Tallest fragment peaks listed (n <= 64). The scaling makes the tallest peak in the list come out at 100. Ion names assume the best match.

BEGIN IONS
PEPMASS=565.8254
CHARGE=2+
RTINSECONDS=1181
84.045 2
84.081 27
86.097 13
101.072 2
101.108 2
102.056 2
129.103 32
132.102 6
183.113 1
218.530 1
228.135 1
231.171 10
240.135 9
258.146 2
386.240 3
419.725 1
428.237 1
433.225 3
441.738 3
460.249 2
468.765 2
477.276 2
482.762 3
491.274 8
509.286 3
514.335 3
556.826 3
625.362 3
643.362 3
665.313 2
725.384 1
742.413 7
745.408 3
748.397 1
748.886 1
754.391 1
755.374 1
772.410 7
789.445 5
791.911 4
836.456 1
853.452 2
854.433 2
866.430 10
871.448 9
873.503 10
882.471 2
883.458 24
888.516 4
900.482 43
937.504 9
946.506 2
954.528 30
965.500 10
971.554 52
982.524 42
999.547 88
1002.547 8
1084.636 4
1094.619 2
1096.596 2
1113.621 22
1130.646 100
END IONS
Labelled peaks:
132.102 y1 +I
231.171 y2 +V
745.408 y6
873.503 y7 +K
1002.547 y8 +E
258.146 b2 +KE
386.240 b3 +K
514.335 b4 +K
772.410 b6 +EE
900.482 b7 +Q
999.547 b8 +V
240.135 b2-H2O
625.362 b5-H2O
882.471 b7-H2O
883.458 b7-NH3
441.738 b7-H2O²⁺
982.524 b8-NH3
491.274 b8-H2O²⁺
101.108 a1
971.554 a8
556.826 prec-H2O²⁺
1130.646 prec
228.135 internal QV
84.045 imm(E-H2O)
84.081 imm(K-NH3)
86.097 imm(L/I)
101.072 imm(Q)
102.056 imm(E)
Suggested sequence: KEKKEEQVI, secure, 99%
Precursor mass error: +1.7 ppm; Share of listed intensity explained: 72%; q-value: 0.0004; Source protein: Small ribosomal subunit protein uS11 (RPS14, P62263); Measured neutral mass: 1129.636 Da; Order taken from the database: none

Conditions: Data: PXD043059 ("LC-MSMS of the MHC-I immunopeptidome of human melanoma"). Organism: Homo sapiens. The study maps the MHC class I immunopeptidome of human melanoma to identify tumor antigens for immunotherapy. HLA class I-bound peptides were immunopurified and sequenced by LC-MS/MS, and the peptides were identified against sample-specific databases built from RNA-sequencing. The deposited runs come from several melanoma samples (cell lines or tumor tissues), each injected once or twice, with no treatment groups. Conditions of this sample: extract: MHC class I immunoprecipitated peptides. The peptides went into the measurement without being digested by a protease. Spectra were acquired on orbitrap.